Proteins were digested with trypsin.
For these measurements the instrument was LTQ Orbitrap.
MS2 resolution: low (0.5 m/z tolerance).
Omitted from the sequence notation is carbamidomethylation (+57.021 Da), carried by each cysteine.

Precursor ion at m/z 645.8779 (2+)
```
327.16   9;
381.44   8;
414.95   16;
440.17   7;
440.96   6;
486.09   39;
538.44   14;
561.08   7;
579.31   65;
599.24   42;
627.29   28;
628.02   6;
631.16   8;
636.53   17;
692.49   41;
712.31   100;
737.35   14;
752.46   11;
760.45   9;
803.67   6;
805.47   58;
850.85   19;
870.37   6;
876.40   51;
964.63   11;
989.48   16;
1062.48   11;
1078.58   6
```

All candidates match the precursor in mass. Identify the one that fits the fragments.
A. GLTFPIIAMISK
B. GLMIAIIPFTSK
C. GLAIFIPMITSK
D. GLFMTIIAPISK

GLMIAIIPFTSK, labeled B.

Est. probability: 99%
Annotation:
- 414.95: b4+
- 486.09: b5+
- 579.31: y5+
- 599.24: b6+
- 636.53: prec-H2O++
- 692.49: y6+
- 712.31: b7+
- 805.47: y7+
- 876.40: y8+
- 989.48: y9+